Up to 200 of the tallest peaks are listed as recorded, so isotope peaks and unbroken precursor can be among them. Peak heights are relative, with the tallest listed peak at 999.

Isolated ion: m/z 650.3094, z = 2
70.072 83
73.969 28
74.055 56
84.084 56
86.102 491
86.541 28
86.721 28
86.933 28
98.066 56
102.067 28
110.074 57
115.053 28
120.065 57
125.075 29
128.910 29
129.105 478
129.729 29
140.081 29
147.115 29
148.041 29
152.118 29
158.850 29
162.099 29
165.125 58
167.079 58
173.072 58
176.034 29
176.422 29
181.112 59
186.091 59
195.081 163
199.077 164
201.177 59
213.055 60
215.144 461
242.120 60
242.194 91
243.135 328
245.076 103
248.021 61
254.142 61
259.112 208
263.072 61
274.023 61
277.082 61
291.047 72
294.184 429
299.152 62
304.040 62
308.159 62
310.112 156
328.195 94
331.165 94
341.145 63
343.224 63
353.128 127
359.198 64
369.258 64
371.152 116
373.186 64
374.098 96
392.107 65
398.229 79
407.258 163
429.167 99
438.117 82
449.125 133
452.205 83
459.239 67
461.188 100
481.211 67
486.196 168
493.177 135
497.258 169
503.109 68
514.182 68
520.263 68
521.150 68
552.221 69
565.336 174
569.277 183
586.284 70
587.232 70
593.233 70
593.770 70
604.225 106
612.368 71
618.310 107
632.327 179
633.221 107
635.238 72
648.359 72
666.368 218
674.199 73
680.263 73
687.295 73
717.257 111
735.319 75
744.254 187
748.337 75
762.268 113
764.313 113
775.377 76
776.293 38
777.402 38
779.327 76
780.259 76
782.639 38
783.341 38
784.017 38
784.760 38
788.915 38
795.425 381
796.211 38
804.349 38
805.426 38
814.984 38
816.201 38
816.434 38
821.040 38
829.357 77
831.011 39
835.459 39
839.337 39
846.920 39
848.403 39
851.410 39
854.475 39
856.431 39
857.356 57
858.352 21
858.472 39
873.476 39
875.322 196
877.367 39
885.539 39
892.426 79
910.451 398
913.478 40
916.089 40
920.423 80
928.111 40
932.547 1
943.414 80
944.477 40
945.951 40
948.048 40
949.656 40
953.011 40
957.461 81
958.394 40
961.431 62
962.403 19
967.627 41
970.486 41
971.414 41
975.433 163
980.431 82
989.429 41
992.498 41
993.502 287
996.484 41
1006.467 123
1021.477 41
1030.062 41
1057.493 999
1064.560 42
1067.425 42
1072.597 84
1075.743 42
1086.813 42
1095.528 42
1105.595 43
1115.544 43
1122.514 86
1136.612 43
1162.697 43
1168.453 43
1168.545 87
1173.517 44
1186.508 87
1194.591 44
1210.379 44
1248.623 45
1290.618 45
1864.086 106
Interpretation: LEM[+15.9949]DETSALKF
Probability: 99%
Close rivals: none
Modifications: oxidation on M3 | Formula: C56H90N12O21S | Precursor mass error: -1.7 ppm | Matched intensity: 20% | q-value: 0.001 | From protein: Integrin alpha-4 (ITGA4, P13612) | Location: 926-936 | Taxon: Homo sapiens | Observed mass: 1298.604 Da
Annotated peaks: 1057.493 y9+ | 294.184 y2+ | 910.451 y8+ | 795.425 y7+ | 243.135 b2+ | 565.336 y5+ | 407.258 y3+ | 618.310 parent-CH4SO++ | 892.426 y8-H2O+ | 829.357 b8-CH4SO+ | 593.770 y10++ | 777.402 y7-H2O+

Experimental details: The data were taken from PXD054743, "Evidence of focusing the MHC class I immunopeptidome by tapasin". Sample organism: Homo sapiens. Sample conditions: strain: LCL 721.220; material: B-lymphoblast cell line; genotype: HLA-B*44:05 with tapasin; extract: MHC class I immunoaffinity purified peptides, acid eluted; fraction: 2. The peptides went into the measurement without being digested by a protease. Spectra were acquired on TripleTOF 5600.